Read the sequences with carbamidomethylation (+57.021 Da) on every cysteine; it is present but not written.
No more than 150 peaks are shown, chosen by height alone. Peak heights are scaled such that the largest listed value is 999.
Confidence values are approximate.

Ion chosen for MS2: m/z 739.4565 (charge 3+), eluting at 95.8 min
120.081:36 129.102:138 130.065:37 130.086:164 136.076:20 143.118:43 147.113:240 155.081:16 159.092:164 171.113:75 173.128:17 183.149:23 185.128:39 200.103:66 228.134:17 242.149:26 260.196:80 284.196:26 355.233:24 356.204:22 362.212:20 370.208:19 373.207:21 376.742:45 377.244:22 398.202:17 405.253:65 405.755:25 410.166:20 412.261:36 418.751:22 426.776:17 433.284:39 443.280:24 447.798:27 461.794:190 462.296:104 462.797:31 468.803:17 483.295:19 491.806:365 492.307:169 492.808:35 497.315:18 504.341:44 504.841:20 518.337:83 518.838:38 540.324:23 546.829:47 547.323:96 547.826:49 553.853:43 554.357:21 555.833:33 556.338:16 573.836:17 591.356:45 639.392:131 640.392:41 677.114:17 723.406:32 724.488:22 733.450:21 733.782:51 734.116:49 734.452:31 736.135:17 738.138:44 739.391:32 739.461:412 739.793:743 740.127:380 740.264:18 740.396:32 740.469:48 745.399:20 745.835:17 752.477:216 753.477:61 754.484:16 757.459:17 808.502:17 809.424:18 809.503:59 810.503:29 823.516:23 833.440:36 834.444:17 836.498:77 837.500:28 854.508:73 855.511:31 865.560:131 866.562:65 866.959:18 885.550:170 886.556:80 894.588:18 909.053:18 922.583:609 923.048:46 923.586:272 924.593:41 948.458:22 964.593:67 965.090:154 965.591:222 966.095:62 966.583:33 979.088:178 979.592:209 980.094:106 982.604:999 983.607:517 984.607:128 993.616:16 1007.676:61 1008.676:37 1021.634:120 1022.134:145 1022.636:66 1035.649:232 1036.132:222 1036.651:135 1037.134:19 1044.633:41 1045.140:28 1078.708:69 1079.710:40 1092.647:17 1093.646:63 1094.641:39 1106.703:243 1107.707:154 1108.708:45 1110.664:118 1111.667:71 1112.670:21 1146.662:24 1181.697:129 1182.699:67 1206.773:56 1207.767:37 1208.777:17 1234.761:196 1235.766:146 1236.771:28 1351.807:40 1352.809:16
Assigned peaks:
- 147.113: y1
- 260.196: y2
- 885.550: y8
- 443.280: y8++
- 982.604: y9
- 491.806: y9++
- 1110.664: y10
- 555.833: y10++
- 1181.697: y11
- 591.356: y11++
- 1351.807: y13
- 200.103: b2
- 356.204: b3
- 540.324: b5
- 639.392: b6
- 752.477: b7
- 376.742: b7++
- 865.560: b8
- 433.284: b8++
- 922.583: b9
- 461.794: b9++
- 518.337: b10++
- 1106.703: b11
- 553.853: b11++
- 1234.761: b12
- 979.088: b19++
- 129.102: y1-H2O
- 130.086: y1-NH3
- 964.593: y9-H2O
- 483.295: y9-NH3++
- 1092.647: y10-H2O
- 546.829: y10-H2O++
- 547.323: y10-NH3++
- 894.588: a9
- 1078.708: a11
- 1206.773: a12
- 733.450: precursor-H2O+++
- 733.782: precursor-NH3+++
- 739.461: precursor+++
- 143.118: internal AV-CO
- 171.113: internal AV
- 185.128: internal LA
- 242.149: internal GLA
- 284.196: internal LAV
- 355.233: internal LGLA
- 370.208: internal GLAQ
- 377.244: b7++ iso1
- 462.296: b9++ iso1
- 462.797: b9++ iso2
- 492.307: y9++ iso1
- 492.808: y9++ iso2
- 518.838: b10++ iso1
- 547.826: y10-NH3++ iso1
- 554.357: b11++ iso1
- 556.338: y10++ iso1
- 640.392: b6 iso1
- 734.116: precursor-NH3+++ iso1
- 734.452: precursor-NH3+++ iso2
- 739.793: precursor+++ iso1
- 740.127: precursor+++ iso2
- 753.477: b7 iso1
- 754.484: b7 iso2
- 866.562: b8 iso1
- 886.556: y8 iso1
- 923.586: b9 iso1
- 924.593: b9 iso2
- 979.592: b19++ iso1
- 980.094: b19++ iso2
- 983.607: y9 iso1
- 984.607: y9 iso2
- 1079.710: a11 iso1
- 1107.707: b11 iso1
- 1108.708: b11 iso2
- 1111.667: y10 iso1
- 1112.670: y10 iso2
- 1182.699: y11 iso1
- 1207.767: a12 iso1
- 1208.777: a12 iso2
- 1235.766: b12 iso1
- 1236.771: b12 iso2
- 1352.809: y13 iso1
Match: AQRLAVLLGLAQPPTRASLLK
Estimated confidence: 99%
Alternative assignments: none in contention
Mods: none; Precursor error: -2.3 ppm; Matched intensity: 75%; Cleavages seen: 13 of 20

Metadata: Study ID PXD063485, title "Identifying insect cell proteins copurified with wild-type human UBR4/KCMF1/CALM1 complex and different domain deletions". Origin (species): Trichoplusia ni. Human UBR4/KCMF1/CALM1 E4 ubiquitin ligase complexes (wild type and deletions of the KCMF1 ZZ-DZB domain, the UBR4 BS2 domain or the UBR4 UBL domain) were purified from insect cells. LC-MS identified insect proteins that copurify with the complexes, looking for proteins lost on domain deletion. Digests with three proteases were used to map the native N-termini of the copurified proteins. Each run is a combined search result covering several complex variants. Sample conditions: strain: High Five cells; material: purified recombinant human UBR4/KCMF1/CALM1 complex with copurified insect proteins; extract: HisTrap affinity and size-exclusion purification. The proteins had been digested by trypsin. Fragmentation: HCD; instrument: Orbitrap Exploris 480.